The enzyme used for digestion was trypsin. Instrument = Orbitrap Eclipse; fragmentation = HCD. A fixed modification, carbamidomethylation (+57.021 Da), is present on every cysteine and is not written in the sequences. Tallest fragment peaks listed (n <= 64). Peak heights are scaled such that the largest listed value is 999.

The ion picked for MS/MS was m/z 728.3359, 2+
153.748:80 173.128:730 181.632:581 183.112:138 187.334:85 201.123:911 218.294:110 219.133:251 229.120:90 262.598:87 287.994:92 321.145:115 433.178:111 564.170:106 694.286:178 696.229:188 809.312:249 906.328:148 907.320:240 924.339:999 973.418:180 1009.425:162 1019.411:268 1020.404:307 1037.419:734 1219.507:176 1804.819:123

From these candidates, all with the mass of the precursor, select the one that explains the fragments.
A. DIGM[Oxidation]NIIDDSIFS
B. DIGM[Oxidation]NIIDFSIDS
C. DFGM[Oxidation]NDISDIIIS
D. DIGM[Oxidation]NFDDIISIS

Best fit: D

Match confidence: firm, 99%
Ions assigned: y2 219.133 | b2 229.120 | b4 433.178 | b6 694.286 | b7 809.312 | b8 924.339 | b9 1037.419 | b8-H2O 906.328 | b8-NH3 907.320 | b9-H2O 1019.411 | b9-NH3 1020.404 | b11-H2O 1219.507 | a2 201.123 | a9 1009.425